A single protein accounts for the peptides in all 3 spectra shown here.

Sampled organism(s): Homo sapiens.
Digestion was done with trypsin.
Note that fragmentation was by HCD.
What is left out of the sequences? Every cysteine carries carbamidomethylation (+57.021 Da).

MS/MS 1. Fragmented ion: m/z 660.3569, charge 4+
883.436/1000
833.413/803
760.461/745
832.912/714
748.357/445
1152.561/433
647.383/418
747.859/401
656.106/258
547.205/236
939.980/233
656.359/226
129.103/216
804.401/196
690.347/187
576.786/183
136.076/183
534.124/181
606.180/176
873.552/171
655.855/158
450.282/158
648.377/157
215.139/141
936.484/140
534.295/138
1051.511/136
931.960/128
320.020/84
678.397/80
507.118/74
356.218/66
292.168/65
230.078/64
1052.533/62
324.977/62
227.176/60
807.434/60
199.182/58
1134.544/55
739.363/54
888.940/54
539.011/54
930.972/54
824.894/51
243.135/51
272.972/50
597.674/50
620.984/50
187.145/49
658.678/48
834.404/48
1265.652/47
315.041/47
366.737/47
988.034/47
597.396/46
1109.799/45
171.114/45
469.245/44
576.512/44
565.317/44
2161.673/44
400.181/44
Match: YKEILLLTGLDNITDEELDRFK - secure
Interpreted peaks: [(129.103, "y1-H2O"), (136.076, "immonium Y"), (171.114, "internal GL"), (187.145, "internal LT-CO"), (199.182, "internal IL-CO"), (215.139, "internal LT"), (227.176, "internal IL"), (230.078, "internal DN"), (243.135, "internal EI"), (292.168, "b2"), (356.218, "internal EIL"), (400.181, "internal GLDN"), (450.282, "y3"), (534.295, "b4"), (565.317, "y4"), (576.786, "y9++"), (647.383, "b5"), (655.855, "parent-H2O++++"), (656.106, "parent-NH3++++"), (656.359, "parent-NH3++++ M+1"), (678.397, "y5"), (690.347, "y11++"), (747.859, "y12++"), (748.357, "y12++ M+1"), (760.461, "b6"), (804.401, "y13++"), (807.434, "y6"), (832.912, "y14++"), (833.413, "y14++ M+1"), (873.552, "b7"), (883.436, "y15++"), (930.972, "y16-H2O++"), (936.484, "y7"), (939.980, "y16++"), (1051.511, "y8"), (1134.544, "y9-H2O"), (1152.561, "y9"), (1265.652, "y10")]

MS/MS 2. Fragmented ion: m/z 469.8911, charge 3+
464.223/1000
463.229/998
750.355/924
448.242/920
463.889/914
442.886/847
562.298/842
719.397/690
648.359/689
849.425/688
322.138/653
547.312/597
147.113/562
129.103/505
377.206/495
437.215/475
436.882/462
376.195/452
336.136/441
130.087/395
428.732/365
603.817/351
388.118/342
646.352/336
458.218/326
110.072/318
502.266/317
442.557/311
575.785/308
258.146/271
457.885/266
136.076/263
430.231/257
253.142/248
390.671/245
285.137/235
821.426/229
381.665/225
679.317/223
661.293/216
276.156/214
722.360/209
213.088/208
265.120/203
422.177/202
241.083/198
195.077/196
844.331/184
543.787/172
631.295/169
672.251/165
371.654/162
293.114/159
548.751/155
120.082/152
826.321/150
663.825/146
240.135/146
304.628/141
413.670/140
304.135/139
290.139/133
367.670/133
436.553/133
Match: QEM[Oxidation]FHATVATEK - secure
Interpreted peaks: [(110.072, "immonium H"), (120.082, "immonium F"), (129.103, "y1-H2O"), (130.087, "y1-NH3"), (147.113, "y1"), (241.083, "b2-NH3"), (258.146, "y2-H2O"), (276.156, "y2"), (285.137, "internal FH"), (336.136, "b5-H2O++"), (371.654, "b6-H2O++"), (377.206, "y3"), (388.118, "b3-NH3"), (422.177, "b7-H2O++"), (428.732, "y8++"), (430.231, "y4-H2O"), (448.242, "y4"), (463.889, "parent-H2O+++"), (464.223, "parent-H2O+++ M+1"), (502.266, "y9++"), (543.787, "y10-CH4SO++"), (547.312, "y5"), (575.785, "y10++"), (631.295, "y11-H2O++"), (648.359, "y6"), (672.251, "b5-NH3"), (719.397, "y7"), (844.331, "b7-NH3")]

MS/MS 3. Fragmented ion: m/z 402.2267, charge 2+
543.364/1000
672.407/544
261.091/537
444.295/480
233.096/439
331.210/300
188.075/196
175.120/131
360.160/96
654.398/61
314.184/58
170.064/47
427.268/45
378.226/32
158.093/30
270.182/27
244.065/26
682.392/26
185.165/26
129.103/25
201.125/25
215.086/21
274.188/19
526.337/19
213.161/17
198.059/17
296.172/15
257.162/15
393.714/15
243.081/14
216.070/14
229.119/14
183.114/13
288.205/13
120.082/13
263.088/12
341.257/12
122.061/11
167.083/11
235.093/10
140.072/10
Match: MEVLGVR - secure
Interpreted peaks: [(158.093, "y1-NH3"), (175.120, "y1"), (185.165, "internal VL-CO"), (201.125, "internal EV-CO"), (213.161, "internal VL"), (229.119, "internal EV"), (233.096, "a2"), (243.081, "b2-H2O"), (257.162, "y2-NH3"), (261.091, "b2"), (270.182, "internal VLG"), (274.188, "y2"), (314.184, "y3-NH3"), (331.210, "y3"), (360.160, "b3"), (393.714, "parent-NH3++"), (427.268, "y4-NH3"), (444.295, "y4"), (526.337, "y5-NH3"), (543.364, "y5"), (654.398, "y6-H2O"), (672.407, "y6")]

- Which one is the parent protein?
  Interferon-inducible protein AIM2 (AIM2, O14862).

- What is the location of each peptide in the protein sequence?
  YKEILLLTGLDNITDEELDRFK (5-26), QEMFHATVATEK (174-185), MEVLGVR (291-297).

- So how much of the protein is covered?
  41/343 residues (12%).